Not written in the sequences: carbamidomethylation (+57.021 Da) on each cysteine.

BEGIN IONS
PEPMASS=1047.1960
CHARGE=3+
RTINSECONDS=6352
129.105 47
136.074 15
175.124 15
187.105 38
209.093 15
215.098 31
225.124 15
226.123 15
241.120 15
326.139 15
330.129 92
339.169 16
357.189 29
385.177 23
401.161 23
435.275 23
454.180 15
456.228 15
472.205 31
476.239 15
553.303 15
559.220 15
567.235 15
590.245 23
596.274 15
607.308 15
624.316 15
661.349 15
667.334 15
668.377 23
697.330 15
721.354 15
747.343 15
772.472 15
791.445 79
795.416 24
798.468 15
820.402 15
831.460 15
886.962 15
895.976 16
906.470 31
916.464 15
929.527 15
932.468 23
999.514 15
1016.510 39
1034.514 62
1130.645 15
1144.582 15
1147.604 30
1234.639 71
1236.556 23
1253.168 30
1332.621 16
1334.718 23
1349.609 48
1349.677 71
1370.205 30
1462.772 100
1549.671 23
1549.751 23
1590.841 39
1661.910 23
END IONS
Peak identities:
y3 +FLR	435.275
y6 +EIN	791.445
y7 +D	906.470
y8 +Q	1034.514
y9 +L	1147.604
y10 +S	1234.639
y11 +D	1349.677
y12 +L	1462.772
y13 +K	1590.841
y14 +A	1661.910
y14++	831.460
y15++ +E	895.976
y21++	1253.168
y23++ +AY	1370.205
b3 +DVD	330.129
b4 +A	401.161
b5 +A	472.205
b11	1236.556
b14 +LEA	1549.751
y8-H2O	1016.510
b12-NH3	1332.621
b16-H2O++	886.962
a2	187.105
imm Y	136.074
Rank 1: DVDAAYMNKVELEAKLDSLQDEINFLR, probability 99%
Modifications: none
Molecular formula: C137H219N35O47S
Cleavages seen: 16 of 26
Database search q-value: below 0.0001
Measured neutral mass: 3138.566 Da
Stretches of unproven order: D1-D3, M7-E11, E22-N24, F25-R27

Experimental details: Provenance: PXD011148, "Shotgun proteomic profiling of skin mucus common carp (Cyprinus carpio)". The sample was taken from Cyprinus carpio. The proteins underwent trypsin digestion. Instrument of acquisition: TripleTOF 5600.